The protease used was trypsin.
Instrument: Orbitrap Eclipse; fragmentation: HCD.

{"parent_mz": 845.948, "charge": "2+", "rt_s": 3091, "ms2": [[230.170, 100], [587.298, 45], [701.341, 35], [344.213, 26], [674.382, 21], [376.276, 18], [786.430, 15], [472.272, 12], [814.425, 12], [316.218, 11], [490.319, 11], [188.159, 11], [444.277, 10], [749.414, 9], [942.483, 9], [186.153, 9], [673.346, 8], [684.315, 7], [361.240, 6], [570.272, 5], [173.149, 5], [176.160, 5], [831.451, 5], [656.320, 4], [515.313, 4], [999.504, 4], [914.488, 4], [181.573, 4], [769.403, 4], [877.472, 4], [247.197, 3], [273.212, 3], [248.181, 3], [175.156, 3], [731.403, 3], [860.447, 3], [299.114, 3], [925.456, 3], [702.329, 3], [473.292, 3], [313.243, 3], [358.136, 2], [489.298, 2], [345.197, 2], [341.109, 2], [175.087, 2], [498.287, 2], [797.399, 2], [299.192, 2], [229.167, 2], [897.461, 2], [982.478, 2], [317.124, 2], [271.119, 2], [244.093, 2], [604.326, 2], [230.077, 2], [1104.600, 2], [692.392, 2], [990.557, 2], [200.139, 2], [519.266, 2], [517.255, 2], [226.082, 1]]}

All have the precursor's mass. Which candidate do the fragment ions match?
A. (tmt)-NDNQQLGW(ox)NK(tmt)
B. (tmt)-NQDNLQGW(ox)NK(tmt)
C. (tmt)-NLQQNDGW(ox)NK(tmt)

The answer is B.

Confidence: 90%
Fragment annotation:
* 230.170 = intact tag
* 587.298 = b3
* 701.341 = b4
* 344.213 = b1
* 674.382 = y3-H2O
* 376.276 = y1
* 786.430 = a5
* 472.272 = b2
* 814.425 = b5
* 316.218 = a1
* 490.319 = y2
* 444.277 = a2
* 749.414 = y4
* 942.483 = b6
* 673.346 = a4
* 684.315 = b4-NH3
* 570.272 = b3-NH3
* 999.504 = b7
* 914.488 = a6
* 877.472 = y5
* 731.403 = y4-H2O
* 860.447 = y5-NH3
* 925.456 = b6-NH3
* 473.292 = y2-NH3
* 358.136 = int QDN
* 797.399 = b5-NH3
* 982.478 = b7-NH3
* 317.124 = int W(ox)N
* 244.093 = int QD
* 230.077 = int DN
* 1104.600 = y7
* 692.392 = y3
* 990.557 = y6